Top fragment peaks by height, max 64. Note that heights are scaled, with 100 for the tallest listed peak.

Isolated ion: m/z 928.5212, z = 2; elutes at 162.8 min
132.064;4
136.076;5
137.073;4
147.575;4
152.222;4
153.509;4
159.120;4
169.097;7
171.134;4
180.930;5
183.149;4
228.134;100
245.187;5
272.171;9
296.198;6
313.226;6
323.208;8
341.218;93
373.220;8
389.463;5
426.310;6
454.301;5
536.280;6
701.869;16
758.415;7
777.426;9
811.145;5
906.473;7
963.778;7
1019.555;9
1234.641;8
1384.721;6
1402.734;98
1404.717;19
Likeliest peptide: LNLLPAGGTIEQIYTPR (very high)
Mods: none; Chemical formula: C84H138N22O25; Precursor error: +4.0 ppm; Bonds covered: 10 of 16; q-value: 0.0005; Source protein: Lipoxygenase (LOC112292633, A9U1H4); Location: 628-644; Protein's organism: Physcomitrium patens; Order taken from the database: L1-N2, P5-A6, G7-T9, Q12-I13, P16-R17
Fragment ions:
136.076 → immonium Y
169.097 → int. PA
228.134 → b2
272.171 → y2
313.226 → a3
323.208 → b3-H2O
341.218 → b3
373.220 → y3
426.310 → a4
454.301 → b4
536.280 → y4
701.869 → y13 2+
758.415 → y14 2+
777.426 → y6
906.473 → y7
1019.555 → y8
1234.641 → y11
1384.721 → y13-H2O
1402.734 → y13

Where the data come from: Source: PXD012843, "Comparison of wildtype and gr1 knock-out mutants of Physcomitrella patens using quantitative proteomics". Derived from Physcomitrium patens. Proteolysis was carried out with trypsin. The peptide ions were fragmented by HCD; the mass spectrometer was Q Exactive.